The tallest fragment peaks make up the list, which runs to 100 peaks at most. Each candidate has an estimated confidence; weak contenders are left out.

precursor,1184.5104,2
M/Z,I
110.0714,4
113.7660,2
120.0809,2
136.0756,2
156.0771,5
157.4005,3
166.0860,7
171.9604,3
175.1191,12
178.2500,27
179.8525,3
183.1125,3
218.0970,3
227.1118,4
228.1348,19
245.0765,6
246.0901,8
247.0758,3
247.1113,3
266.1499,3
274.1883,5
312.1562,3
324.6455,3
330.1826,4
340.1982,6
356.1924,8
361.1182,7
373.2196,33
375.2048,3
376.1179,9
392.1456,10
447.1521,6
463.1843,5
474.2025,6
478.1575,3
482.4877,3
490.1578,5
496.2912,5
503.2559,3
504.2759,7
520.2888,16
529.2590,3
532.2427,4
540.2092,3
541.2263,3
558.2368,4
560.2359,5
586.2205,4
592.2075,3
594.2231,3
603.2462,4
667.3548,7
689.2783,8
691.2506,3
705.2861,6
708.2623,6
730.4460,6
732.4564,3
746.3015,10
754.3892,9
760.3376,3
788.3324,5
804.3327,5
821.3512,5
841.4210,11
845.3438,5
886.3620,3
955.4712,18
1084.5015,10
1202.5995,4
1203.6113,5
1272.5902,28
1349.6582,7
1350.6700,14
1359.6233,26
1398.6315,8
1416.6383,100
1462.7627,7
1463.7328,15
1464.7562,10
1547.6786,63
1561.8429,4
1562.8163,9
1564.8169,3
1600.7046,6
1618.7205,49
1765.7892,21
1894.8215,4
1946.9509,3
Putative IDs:
#1 LNMDEFAMGSSTENSSFFPTR [99%]
Mods: none; Molecular formula: C101H150N26O36S2; Calculated monoisotopic mass: 2367.0147 Da; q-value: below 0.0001; Measured neutral mass: 2367.006 Da; Order not shown by the fragments: L1-N2, M3-D4, S11-T12, P19-T20
Matched peaks:
1416.6383 → y13
1547.6786 → y14
1618.7205 → y15
373.2196 → y3
1272.5902 → y11
1359.6233 → y12
1765.7892 → y16
228.1348 → b2
955.4712 → y8
520.2888 → y4
175.1191 → y1
841.4210 → y7
392.1456 → internal DEF
1084.5015 → y9
754.3892 → y6
376.1179 → internal MDE
356.1924 → y3-17
246.0901 → internal NM
1398.6315 → y13-18
667.3548 → y5
361.1182 → internal NMD
474.2025 → b4
245.0765 → internal DE
1600.7046 → y15-18
821.3512 → b7
490.1578 → internal NMDE
463.1843 → internal DEFA
1894.8215 → y17
603.2462 → b5
586.2205 → b5-17
247.0758 → internal MD
218.0970 → internal NM-28
120.0809 → imm F

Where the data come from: In terms of species, the sample is from Moorella thermoacetica ATCC 39073. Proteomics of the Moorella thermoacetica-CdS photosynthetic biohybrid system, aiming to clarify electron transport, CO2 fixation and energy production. Experimental condition: strain: ATCC 39073. The protein sample was treated with trypsin for digestion. MS2 spectra: HCD, acquired on Orbitrap Fusion Lumos.